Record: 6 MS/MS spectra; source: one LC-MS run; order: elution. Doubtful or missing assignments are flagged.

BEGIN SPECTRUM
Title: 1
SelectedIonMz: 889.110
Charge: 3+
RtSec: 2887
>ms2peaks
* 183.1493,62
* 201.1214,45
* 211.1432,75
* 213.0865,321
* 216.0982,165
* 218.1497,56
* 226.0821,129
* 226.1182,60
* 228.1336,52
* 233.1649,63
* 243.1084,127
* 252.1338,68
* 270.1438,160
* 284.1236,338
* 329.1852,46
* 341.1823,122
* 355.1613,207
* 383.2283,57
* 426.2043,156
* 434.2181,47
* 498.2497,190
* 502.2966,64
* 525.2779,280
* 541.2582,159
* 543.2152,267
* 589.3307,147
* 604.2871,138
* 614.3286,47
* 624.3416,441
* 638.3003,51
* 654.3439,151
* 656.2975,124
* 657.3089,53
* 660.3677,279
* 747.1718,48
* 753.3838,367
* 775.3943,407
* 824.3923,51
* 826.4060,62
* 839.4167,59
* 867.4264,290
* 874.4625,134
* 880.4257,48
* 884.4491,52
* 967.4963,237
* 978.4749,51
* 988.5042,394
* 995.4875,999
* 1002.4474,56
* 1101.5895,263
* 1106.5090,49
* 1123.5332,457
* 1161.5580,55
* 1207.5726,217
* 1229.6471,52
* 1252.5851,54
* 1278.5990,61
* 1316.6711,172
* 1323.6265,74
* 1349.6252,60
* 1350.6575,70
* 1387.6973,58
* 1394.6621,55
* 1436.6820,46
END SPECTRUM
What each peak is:
218.15,y2
502.30,y5
589.33,y6
660.37,y7
775.39,y8
874.46,y9
988.50,y10
1101.59,y11
1229.65,y12
1316.67,y13
1387.70,y14
426.20,b3
525.28,b4
624.34,b5
753.38,b6
867.43,b7
434.22,b7^2+
995.49,b8
498.25,b8^2+
1207.57,b10
604.29,b10^2+
1278.60,b11
1349.63,b12
1436.68,b13
839.42,b15^2+
201.12,y2-17
978.47,b8-17
967.50,a8
213.09,internal PD
216.10,internal SQ
226.12,internal QP
228.13,internal LN
243.11,internal NQ
284.12,internal PDA
355.16,internal PDAA
Ranking:
* [Carbamidomethyl]-RPDVVENQPDAASQLNVDASGNLAK (confidence 0.65)
* other (confidence 0.35)

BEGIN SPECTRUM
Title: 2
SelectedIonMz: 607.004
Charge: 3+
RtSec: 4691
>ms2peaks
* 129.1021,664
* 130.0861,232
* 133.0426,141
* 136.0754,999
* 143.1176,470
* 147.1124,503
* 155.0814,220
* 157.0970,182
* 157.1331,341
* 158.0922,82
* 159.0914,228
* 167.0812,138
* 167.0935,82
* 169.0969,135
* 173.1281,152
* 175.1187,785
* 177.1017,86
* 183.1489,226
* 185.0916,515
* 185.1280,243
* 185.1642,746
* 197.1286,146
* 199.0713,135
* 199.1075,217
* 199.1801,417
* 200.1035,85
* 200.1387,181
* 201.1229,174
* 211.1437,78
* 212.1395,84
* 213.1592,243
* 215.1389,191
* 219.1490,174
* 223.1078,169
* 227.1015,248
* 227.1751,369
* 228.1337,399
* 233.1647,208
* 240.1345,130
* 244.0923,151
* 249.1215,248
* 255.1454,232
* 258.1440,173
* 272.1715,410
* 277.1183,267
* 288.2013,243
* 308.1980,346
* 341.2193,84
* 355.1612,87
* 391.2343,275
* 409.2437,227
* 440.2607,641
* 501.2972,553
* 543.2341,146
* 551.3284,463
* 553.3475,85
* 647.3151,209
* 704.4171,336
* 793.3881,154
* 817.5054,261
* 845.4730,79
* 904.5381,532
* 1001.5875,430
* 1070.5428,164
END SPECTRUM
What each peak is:
147.11,y1
1070.54,y9
228.13,b2
341.22,b3
129.10,y1-18
130.09,y1-17
258.14,y2-17
143.12,a1
200.14,a2
Ranking:
* [Carbamidomethyl]-LGLPPLTPEQQEALQK (confidence 0.40)
* other (confidence 0.60)

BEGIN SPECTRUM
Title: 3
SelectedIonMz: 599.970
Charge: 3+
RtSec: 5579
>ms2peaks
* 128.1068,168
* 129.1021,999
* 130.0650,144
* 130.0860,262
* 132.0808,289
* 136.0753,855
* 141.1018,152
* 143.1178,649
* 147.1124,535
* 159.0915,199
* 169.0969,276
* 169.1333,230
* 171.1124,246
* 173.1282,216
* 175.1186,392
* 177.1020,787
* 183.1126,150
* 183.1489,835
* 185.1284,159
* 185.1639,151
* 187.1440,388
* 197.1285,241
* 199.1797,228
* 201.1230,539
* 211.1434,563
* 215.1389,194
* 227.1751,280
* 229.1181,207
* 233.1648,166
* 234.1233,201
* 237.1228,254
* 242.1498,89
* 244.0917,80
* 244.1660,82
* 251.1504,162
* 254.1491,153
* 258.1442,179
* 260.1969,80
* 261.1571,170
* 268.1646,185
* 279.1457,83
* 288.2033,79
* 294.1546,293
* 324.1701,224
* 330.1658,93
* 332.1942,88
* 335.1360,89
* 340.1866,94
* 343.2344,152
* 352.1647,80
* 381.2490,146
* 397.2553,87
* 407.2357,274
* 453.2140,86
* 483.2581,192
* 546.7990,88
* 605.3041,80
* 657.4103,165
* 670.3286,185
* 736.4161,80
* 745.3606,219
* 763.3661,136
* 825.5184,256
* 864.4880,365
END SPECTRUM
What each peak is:
147.11,y1
260.20,y2
397.26,y3
864.49,y7
352.16,b2
453.21,b3
129.10,y1-18
130.09,y1-17
177.10,a1
324.17,a2
335.14,internal YGN
340.19,internal PLE
605.30,internal PLEQH
136.08,imm Y
Ranking:
* [Carbamidomethyl]-FFTYGNFPLEQHLK (confidence 0.40)
* other (confidence 0.60)

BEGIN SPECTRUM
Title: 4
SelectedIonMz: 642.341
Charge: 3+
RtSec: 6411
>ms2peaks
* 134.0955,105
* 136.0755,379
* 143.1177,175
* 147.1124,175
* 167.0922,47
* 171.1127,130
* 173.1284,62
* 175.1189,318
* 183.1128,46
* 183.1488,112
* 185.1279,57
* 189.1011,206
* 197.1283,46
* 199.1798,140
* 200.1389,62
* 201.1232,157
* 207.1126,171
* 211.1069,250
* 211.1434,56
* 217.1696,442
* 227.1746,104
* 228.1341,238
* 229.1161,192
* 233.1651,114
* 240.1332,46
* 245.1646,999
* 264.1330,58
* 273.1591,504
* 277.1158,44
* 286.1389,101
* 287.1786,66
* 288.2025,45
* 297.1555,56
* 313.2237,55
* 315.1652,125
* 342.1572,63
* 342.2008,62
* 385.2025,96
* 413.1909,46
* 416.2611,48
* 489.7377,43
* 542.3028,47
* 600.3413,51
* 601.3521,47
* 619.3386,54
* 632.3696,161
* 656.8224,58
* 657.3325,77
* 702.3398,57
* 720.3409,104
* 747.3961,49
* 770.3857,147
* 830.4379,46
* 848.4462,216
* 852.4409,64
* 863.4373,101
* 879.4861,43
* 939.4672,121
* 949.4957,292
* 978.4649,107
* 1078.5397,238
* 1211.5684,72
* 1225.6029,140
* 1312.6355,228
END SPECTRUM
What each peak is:
175.12,y1
542.30,y5
863.44,y8
342.16,b2
413.19,b3
949.50,b7
852.44,y15-17^2+
385.20,a3
136.08,imm Y
Ranking:
* [Carbamidomethyl]-FHAFLLYLGYTPQAAR (confidence 0.25)
* FH[Carbamidomethyl]AFLLYLGYTPQAAR (confidence 0.10)
* other (confidence 0.65)

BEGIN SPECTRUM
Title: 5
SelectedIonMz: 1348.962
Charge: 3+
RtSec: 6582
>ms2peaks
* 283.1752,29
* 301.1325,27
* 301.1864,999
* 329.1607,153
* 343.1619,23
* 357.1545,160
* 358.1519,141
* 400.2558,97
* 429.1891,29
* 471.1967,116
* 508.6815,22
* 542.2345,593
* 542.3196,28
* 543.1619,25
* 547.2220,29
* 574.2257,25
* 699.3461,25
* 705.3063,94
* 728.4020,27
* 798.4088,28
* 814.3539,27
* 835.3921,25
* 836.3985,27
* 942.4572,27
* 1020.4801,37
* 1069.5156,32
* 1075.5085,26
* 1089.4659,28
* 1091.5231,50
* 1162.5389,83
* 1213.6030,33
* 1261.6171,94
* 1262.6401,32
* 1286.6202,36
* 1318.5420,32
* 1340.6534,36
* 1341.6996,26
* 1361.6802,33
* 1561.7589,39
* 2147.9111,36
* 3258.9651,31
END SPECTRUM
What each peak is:
301.19,y3
400.26,y4
542.32,y6
728.40,y7
1213.60,y12
1341.70,y13
1561.76,y15
283.18,y3-18
Ranking:
* MAGWNAYIDNLMADGTC[Carbamidomethyl]QDAAIVGYKDSPSVWAAVPGK selected as M+2 (confidence 0.30)
* MAGWN[Deamidated]AYIDNLMADGTC[Carbamidomethyl]QDAAIVGYKDSPSVWAAVPGK selected as M+1 (confidence 0.15)
* MAGWNAYIDN[Deamidated]LMADGTC[Carbamidomethyl]QDAAIVGYKDSPSVWAAVPGK selected as M+1 (confidence 0.15)
* other (confidence 0.40)

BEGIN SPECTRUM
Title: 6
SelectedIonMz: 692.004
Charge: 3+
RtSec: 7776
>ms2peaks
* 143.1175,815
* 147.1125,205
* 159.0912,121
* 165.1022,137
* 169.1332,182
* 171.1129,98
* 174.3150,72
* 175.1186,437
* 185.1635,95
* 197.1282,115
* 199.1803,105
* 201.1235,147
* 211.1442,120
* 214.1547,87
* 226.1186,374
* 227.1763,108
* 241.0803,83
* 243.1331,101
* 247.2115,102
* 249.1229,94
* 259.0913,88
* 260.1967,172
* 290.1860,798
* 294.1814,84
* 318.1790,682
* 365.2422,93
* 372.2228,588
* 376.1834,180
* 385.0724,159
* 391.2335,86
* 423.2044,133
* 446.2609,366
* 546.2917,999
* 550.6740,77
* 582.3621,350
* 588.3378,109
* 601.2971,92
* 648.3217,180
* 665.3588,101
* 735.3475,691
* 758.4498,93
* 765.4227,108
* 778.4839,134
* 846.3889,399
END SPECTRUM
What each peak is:
147.11,y1
260.20,y2
446.26,y4
648.32,y6
735.35,y7
171.11,b1
318.18,b2
546.29,b4
846.39,y8-17
423.20,y8-18^2+
143.12,a1
290.19,a2
241.08,internal EE-18
243.13,internal LE
259.09,internal EE
376.18,internal FLD
Ranking:
* [Carbamidomethyl]-LFLDFLEEFQSSDGEIK (confidence 0.90)
Residues whose order the peaks leave open: L3-D4, F5-Q10, S12-D13, G14-E15

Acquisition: The sample was obtained from Homo sapiens. The study examines how stable lentiviral overexpression of HDAC5 changes the proteome of four urothelial carcinoma cell lines (RT112, VM-Cub-1, SW1710, UM-UC-3), each compared with its vector-only control. A benign immortalized urothelial cell line (HBLAK) with vector only was included as a non-cancerous reference. Conditions of this sample: strain: UM-UC-3; material: cultured cells; genotype: empty vector control; health: urothelial carcinoma; medium: DMEM GlutaMAX with 10% fetal calf serum. Proteins were digested with trypsin. Run on Q Exactive, fragmented with HCD.